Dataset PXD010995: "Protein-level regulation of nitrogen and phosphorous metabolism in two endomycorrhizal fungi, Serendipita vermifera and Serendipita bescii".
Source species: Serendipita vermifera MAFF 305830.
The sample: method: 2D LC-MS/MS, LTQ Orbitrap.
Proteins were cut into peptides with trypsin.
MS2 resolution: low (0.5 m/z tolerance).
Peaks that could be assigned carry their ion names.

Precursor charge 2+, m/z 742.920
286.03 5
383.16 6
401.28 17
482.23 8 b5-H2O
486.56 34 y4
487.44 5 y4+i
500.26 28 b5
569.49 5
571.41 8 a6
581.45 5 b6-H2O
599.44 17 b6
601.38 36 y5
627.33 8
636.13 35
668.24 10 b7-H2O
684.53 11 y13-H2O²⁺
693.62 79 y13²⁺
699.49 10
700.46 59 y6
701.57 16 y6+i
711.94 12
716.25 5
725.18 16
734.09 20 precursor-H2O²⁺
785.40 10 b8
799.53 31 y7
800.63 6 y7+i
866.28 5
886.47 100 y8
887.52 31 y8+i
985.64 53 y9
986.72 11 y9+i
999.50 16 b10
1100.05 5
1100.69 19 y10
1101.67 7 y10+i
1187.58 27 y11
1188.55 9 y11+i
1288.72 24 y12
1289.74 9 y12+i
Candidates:
#1 VPTSDVSVVDLVVR	99%
PTMs: none | Formula: C65H113N17O22 | Calculated mass: 1483.8246 Da | Bonds covered: 10 of 13 | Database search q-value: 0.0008 | Source protein: Glyceraldehyde-3-phosphate dehydrogenase (M408DRAFT_18364, A0A0C3AAA3) | Stretches of unproven order: L11-R14